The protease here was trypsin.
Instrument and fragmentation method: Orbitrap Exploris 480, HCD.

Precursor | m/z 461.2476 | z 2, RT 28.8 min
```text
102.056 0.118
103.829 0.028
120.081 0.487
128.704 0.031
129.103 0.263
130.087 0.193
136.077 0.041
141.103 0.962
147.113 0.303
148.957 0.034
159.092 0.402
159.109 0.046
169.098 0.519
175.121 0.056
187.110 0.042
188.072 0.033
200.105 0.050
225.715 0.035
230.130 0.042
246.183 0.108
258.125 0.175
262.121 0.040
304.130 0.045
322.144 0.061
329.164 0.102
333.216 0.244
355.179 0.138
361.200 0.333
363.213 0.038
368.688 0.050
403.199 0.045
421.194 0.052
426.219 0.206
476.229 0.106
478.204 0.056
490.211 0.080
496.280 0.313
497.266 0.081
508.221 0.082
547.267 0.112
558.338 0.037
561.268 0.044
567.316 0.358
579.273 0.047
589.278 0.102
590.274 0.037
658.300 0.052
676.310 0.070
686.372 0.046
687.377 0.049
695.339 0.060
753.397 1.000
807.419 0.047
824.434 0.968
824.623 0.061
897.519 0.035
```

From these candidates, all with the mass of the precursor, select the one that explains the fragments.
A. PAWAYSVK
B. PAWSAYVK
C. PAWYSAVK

(A)
The b and y ions that match come to 12 for A, 8 for B and 8 for C.

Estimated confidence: very high, 99%
Annotated peaks:
mz,ion
129.103,y1-H2O
130.087,y1-NH3
136.077,imm(Y)
141.103,a2
147.113,y1
159.092,imm(W)
169.098,b2
187.110,SV internal
230.130,AW-CO internal
246.183,y2
258.125,AW internal
304.130,AYS-H2O internal
322.144,AYS internal
329.164,AWA internal
333.216,y3
355.179,b3
368.688,y6-NH3++
426.219,b4
496.280,y4
508.221,WAYS internal
567.316,y5
589.278,b5
658.300,b6-H2O
676.310,b6
753.397,y6
824.434,y7